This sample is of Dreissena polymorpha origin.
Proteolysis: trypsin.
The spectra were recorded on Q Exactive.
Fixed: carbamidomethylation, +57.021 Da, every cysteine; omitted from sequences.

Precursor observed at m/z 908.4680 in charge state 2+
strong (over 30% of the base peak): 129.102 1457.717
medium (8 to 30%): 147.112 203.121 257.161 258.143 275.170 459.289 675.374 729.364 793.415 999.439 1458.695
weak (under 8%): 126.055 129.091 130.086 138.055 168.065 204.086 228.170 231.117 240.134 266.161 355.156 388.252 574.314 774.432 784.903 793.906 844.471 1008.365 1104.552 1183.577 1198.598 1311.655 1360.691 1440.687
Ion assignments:
147.112,y1+
275.170,y2+
388.252,y3+
459.289,y4+
574.314,y5+
675.374,y6+
774.432,y7+
1360.691,y13+
1457.717,y14+
729.364,y14++
793.415,y15++
231.117,b2+
129.102,y1-H2O+
130.086,y1-NH3+
257.161,y2-H2O+
258.143,y2-NH3+
1440.687,y14-NH3+
784.903,y15-NH3++
203.121,a2+
228.170,internal VK
First choice: MVKPGAENNTVTDAIQK (99%)
PTMs: none; Elemental formula: C76H130N22O27S; Monoisotopic mass: 1814.9196 Da; Precursor mass error: +1.0 ppm; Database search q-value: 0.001; Protein match: Peptidase M24 domain-containing protein (DPMN_031729, A0A9D4M2N9); Residues: 155-171; Species: Dreissena polymorpha; Neutral mass: 1814.921 Da; Order not shown by the fragments: M1-V2, G5-T10